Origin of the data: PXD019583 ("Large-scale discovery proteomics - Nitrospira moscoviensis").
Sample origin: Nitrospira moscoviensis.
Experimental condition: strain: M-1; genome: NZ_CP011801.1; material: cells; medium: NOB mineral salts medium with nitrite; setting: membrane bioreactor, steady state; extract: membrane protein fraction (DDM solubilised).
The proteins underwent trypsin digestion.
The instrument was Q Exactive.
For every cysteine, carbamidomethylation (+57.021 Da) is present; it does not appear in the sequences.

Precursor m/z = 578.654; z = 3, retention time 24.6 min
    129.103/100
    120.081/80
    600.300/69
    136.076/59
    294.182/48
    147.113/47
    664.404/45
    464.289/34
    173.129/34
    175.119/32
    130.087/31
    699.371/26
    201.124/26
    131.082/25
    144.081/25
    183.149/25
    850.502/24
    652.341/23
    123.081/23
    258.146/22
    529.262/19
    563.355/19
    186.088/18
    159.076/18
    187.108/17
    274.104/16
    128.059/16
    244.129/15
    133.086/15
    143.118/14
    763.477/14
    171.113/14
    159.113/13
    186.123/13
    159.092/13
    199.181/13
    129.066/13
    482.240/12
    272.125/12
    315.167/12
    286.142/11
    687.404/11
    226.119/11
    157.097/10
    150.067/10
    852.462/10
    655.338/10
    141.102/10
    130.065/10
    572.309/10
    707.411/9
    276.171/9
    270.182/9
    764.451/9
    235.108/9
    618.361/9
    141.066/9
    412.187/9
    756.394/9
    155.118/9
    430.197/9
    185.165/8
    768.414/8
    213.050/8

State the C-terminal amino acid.
Lysine [K].

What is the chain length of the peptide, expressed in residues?
Residues: 17.

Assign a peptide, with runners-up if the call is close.
KDGEVAVGQSVTVGIFK (confident, 99%)

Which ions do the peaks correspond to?
imm F at 120.08, y1-H2O at 129.10, y1-NH3 at 130.09, y1 at 147.11, b2-H2O at 226.12, b2 at 244.13, internal-TVG at 258.15, internal-VAV at 270.18, y2-H2O at 276.17, internal-GEV at 286.14, y2 at 294.18, internal-QSV at 315.17, b4-H2O at 412.19, b4 at 430.20, y4 at 464.29, b5 at 529.26, y5 at 563.36, a6 at 572.31, b6 at 600.30, b14-H2O 2+ at 655.34, y6 at 664.40, b7 at 699.37, b8 at 756.39, y7 at 763.48, y8 at 850.50

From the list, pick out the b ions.
b2, b4, b5, b6, b7 and b8.

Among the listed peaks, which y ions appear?
y1, y2, y4, y5, y6, y7 and y8.

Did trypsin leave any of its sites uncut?
1 missed: after K1.

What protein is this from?
Large ribosomal subunit protein uL3 (rplC, A0A0K2G9U3), residues 84 to 100.